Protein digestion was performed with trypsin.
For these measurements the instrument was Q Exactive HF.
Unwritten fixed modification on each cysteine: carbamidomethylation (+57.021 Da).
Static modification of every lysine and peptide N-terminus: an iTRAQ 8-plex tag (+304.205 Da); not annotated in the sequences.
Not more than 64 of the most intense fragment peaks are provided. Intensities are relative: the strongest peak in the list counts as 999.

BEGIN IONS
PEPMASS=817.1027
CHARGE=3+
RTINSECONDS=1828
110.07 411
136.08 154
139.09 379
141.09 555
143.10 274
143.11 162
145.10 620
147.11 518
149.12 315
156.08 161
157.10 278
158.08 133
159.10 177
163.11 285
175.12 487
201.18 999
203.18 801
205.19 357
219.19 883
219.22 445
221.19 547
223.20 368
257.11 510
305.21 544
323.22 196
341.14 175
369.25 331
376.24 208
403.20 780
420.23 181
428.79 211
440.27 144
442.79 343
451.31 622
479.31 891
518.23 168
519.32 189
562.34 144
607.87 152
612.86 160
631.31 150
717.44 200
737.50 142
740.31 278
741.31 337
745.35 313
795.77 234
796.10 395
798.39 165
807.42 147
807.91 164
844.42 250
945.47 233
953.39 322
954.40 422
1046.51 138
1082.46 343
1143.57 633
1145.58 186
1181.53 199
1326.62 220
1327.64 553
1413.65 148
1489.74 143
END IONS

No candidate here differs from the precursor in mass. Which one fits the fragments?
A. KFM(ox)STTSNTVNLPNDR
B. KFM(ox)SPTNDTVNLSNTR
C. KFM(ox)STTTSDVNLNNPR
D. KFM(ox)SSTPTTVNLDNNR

Candidate D. Ion types: b and y; matched: 4 for A, 4 for B, 4 for C and 12 for D.

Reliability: very strong
Fragment annotation:
175.12 y1
305.21 intact tag
369.25 b1++
403.20 y3
442.79 b2++
518.23 y4
631.31 y5
737.50 b1
745.35 y6
844.42 y7
945.47 y8
1046.51 y9
1143.57 y10